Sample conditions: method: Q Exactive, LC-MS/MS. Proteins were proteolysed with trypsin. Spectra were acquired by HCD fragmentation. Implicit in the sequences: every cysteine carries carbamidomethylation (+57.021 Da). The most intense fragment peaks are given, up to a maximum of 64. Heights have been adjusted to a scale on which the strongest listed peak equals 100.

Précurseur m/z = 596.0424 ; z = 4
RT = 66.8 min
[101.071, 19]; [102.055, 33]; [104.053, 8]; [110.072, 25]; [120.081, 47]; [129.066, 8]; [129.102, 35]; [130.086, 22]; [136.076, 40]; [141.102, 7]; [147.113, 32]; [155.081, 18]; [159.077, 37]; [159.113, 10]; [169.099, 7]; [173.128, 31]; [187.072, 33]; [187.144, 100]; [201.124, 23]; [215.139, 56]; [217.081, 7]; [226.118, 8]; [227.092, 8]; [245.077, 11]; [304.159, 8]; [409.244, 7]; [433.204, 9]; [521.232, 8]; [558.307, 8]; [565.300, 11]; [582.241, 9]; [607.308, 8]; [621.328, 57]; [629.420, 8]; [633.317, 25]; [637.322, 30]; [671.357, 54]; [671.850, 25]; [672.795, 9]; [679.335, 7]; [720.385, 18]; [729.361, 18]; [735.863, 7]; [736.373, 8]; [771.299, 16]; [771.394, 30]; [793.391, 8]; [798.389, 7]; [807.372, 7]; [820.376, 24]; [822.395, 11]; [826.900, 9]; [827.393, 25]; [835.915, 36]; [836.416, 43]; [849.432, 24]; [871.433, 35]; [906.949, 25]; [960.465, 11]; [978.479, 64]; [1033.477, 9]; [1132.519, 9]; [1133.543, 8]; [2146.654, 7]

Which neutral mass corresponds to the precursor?
The value is 2380.140 Da, the product of (m/z − 1.00728) and 4.

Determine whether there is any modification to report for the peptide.
No reportable modification.

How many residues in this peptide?
22 residues in total.

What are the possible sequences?
DALDGPAAEAEPEHSFDGLRRK (confidence 0.99)

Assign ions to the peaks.
102.055 immonium E; 110.072 immonium H; 120.081 immonium F; 129.102 y1-H2O; 130.086 y1-NH3; 147.113 y1; 159.077 a2; 187.072 b2; 226.118 int GPA; 558.307 y9^2; 629.420 y5; 637.322 y17^3; 671.357 y11^2; 771.394 y13^2; 835.915 y14^2; 836.416 y14^2+i; 871.433 y15^2; 906.949 y16^2

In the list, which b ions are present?
b2.

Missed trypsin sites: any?
Uncut after R20 and R21; total 2.